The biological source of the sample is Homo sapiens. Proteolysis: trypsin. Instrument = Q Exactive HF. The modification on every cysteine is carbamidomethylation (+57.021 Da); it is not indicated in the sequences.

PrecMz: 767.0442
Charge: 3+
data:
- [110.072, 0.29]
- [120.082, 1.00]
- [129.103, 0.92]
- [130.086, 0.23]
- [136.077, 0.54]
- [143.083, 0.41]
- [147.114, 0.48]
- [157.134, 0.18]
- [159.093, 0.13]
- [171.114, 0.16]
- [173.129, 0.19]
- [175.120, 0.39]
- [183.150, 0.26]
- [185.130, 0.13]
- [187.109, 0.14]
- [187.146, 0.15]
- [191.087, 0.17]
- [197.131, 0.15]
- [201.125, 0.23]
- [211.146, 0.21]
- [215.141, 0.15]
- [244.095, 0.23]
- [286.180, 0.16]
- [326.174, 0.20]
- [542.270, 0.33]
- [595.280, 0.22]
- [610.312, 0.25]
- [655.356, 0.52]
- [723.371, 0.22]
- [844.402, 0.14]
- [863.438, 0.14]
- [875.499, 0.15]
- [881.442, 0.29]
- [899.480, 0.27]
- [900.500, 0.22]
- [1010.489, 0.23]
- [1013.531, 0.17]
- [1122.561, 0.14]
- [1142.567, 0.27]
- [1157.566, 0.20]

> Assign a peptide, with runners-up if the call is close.
1. RGEAQLLMNEFESAKGDFEK, very strong, 99%

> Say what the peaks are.
120.082 Imm-F, 129.103 y1-H2O, 130.086 y1-NH3, 147.114 y1, 244.095 int NE, 542.270 b5, 595.280 y5, 655.356 b6, 723.371 y6, 844.402 b15-NH3^2, 863.438 y8-H2O, 881.442 y8, 899.480 b8, 1010.489 y9, 1013.531 b9, 1142.567 b10, 1157.566 y10